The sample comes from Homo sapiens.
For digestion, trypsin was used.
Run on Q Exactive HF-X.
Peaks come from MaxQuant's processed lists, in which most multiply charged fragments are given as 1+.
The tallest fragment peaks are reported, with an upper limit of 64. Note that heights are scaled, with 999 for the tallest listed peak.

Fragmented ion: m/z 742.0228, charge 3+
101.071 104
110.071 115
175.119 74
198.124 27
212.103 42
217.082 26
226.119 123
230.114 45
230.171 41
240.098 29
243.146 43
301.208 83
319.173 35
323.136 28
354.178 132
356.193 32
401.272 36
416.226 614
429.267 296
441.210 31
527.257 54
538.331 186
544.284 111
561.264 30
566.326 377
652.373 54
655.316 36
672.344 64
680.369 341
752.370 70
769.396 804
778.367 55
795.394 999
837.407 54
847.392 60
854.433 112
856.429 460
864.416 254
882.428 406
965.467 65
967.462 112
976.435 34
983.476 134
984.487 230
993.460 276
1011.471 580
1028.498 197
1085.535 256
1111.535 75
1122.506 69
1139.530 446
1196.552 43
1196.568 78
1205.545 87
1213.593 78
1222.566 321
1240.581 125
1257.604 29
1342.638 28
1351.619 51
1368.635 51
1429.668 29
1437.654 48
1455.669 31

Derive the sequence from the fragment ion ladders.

For precursor m/z 742.0228 and charge 3+: neutral mass 2223.047 Da.

Start at 19.018 (water plus a proton) and follow the y series from the C-terminus:
y1 175.119: +156.101 = R
y3 319.173: +144.054 = maybe G + S; order not shown
y4 416.226: +97.053 = P
y5 544.284: +128.058 = Q
y6 672.344: +128.060 = Q
y7 769.396: +97.052 = P
y8 856.429: +87.033 = S
y9 984.487: +128.058 = Q
y10 1085.535: +101.048 = T
y11 1213.593: +128.058 = Q
y12 1342.638: +129.045 = E
y13 1429.668: +87.030 = S
From the last y ion up to MH+: 794.39 = an unresolved gap

b series (read from the N-terminus; start 1.007, a proton):
b1 301.208: +300.201 = A with the terminal +229.16
b2 429.267: +128.059 = Q
b3 566.326: +137.059 = H
b4 680.369: +114.043 = N
b5 795.394: +115.025 = D
b6 882.428: +87.034 = S
b7 1011.471: +129.043 = E
b8 1139.530: +128.059 = Q
b9 1240.581: +101.051 = T
b10 1368.635: +128.054 = Q
b11 1455.669: +87.034 = S

Reading, N- to C-terminus: [TMT6plex]-AQHNDSEQTQSPQQP{144.054}R (unresolved stretches are given as masses).

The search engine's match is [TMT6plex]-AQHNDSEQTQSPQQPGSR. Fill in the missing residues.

The gap of 144.054 is GS, calculated 144.053.
Its calculated mass is 2223.047 Da, and the precursor gives 2223.047.

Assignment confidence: confident, 99%
Peak assignments: {"101.07": "Q immonium", "110.07": "H immonium", "175.12": "y1", "198.12": "int. PQ-CO", "212.10": "int. QT-H2O", "217.08": "int. SE", "226.12": "int. PQ", "230.11": "int. QT", "230.17": "whole tag", "301.21": "b1", "319.17": "y3", "354.18": "int. PQQ", "401.27": "a2", "416.23": "y4", "429.27": "b2", "441.21": "int. QSPQ", "527.26": "y5-NH3", "538.33": "a3", "544.28": "y5", "561.26": "b8-H2O 2+", "566.33": "b3", "652.37": "a4", "655.32": "y6-NH3", "672.34": "y6", "680.37": "b4", "752.37": "y7-NH3", "769.40": "y7", "778.37": "b5-NH3", "795.39": "b5", "854.43": "a6", "856.43": "y8", "864.42": "b6-H2O", "882.43": "b6", "967.46": "y9-NH3", "983.48": "a7", "984.49": "y9", "993.46": "b7-H2O", "1011.47": "b7", "1085.54": "y10", "1111.54": "a8", "1122.51": "b8-NH3", "1139.53": "b8", "1196.57": "y11-NH3", "1213.59": "y11", "1222.57": "b9-H2O", "1240.58": "b9", "1342.64": "y12", "1351.62": "b10-NH3", "1368.64": "b10", "1429.67": "y13", "1437.65": "b11-H2O", "1455.67": "b11"}